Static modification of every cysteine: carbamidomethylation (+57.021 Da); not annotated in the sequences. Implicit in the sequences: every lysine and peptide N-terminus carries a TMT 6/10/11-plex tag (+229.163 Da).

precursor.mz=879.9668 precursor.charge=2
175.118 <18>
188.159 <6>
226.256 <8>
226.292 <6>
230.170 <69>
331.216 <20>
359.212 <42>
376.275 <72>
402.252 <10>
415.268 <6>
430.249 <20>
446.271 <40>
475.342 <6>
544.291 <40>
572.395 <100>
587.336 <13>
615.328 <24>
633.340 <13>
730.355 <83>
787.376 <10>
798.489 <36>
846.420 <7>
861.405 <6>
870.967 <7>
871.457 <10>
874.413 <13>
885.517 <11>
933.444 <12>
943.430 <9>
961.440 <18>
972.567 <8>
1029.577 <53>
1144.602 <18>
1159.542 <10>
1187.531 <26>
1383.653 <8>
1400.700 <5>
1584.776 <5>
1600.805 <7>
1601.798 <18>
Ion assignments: y1 376.275 | y2 475.342 | y3 572.395 | y5 798.489 | y6 885.517 | y8 1029.577 | y9 1144.602 | b1 359.212 | b2 430.249 | b3 544.291 | b4 615.328 | b5 730.355 | b6 787.376 | b7 874.413 | b8 961.440 | b10 1187.531 | b12 1383.653 | b8-H2O 943.430 | a1 331.216 | a2 402.252 | a4 587.336 | a8 933.444 | a10 1159.542 | parent-H2O 2+ 870.967 | parent-NH3 2+ 871.457 | cleaved tag 230.170
Likeliest peptide: EANAN(deam)GSSPEPVK - confident, 99%
Mods: deamidation on N5
Molecular formula: C69[13C]8H125N17[15N]2O27
Monoisotopic mass: 1757.9201 Da
Explained intensity: 83%
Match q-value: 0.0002
Protein match: MAP7 domain-containing protein 1 (MAP7D1, Q3KQU3)
Position in protein: 735-747
Neutral mass: 1757.919 Da
Stretches of unproven order: P9-E10

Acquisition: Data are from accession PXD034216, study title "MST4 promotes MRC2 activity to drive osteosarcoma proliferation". Sample: Homo sapiens. Experimental condition: strain: SaOS-2; material: osteosarcoma cells; tmt mix: MST4 overexpression and empty vector control, three replicates each. The digestion used trypsin. Fragmentation: HCD; instrument: Orbitrap Fusion.